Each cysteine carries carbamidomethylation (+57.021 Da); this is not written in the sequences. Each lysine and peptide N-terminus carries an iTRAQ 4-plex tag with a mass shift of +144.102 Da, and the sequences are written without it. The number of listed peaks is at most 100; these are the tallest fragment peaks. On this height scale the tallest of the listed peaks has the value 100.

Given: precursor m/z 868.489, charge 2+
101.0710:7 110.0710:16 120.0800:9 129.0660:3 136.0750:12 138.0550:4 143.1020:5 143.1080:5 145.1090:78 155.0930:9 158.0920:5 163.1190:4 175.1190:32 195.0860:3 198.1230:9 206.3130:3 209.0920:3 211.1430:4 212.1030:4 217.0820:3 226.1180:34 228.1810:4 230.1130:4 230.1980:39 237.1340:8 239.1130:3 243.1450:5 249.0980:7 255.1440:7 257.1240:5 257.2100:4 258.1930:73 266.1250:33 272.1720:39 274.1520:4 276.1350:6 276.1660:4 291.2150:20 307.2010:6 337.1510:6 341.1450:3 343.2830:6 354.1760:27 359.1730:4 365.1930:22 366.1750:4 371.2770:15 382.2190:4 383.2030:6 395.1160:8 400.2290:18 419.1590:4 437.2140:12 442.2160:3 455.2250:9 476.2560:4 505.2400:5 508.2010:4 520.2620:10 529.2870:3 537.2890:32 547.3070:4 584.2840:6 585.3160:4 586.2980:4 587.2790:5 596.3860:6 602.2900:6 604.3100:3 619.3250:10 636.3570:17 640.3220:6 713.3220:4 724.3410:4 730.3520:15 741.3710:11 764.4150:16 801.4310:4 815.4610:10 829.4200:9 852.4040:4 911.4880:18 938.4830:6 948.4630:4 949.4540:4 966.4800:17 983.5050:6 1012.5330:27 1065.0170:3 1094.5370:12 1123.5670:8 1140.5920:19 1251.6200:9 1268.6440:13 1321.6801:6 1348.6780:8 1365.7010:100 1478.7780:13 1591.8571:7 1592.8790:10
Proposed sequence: LLPQQTFQVHQPR (near certain, 99%)
Formula: C76[13C]3H126N23[15N]O20
Theoretical neutral mass: 1734.9651 Da
Matched intensity: 73%
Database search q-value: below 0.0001
Protein match: Parkin coregulated gene protein homolog (Pacrg, Q9DAK2)
Protein positions: 7-19
Organism: Mus musculus
Observed mass: 1734.963 Da
Order not fixed by the main ion series: none
Fragment annotation:
101.0710,imm. Q
110.0710,imm. H
120.0800,imm. F
145.1090,whole tag
158.0920,y1-NH3
175.1190,y1
198.1230,internal PQ-CO
211.1430,internal LP
212.1030,internal QT-H2O
226.1180,internal PQ
230.1130,internal QT
230.1980,a1
237.1340,internal VH
255.1440,y2-NH3
257.1240,internal QQ
258.1930,b1
266.1250,internal HQ
272.1720,y2
276.1350,internal FQ
343.2830,a2
354.1760,internal PQQ
365.1930,internal QVH
371.2770,b2
382.2190,y3-H2O
383.2030,y3-NH3
400.2290,y3
455.2250,internal PQQT
505.2400,internal QQTF
520.2620,y4-NH3
537.2890,y4
596.3860,b4
602.2900,internal PQQTF
619.3250,y5-NH3
636.3570,y5
730.3520,internal PQQTFQ
764.4150,y6
911.4880,y7
1012.5330,y8
1123.5670,y9-NH3
1140.5920,y9
1251.6200,y10-NH3
1268.6440,y10
1348.6780,y11-NH3
1365.7010,y11
1478.7780,y12

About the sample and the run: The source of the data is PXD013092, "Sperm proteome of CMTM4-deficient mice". Origin (species): Mus musculus. Conditions of this sample: material: sperm; itraq mix: Cmtm4 knockout and wild type. Protein digestion was performed with trypsin. Measurements were performed with Q Exactive as the instrument.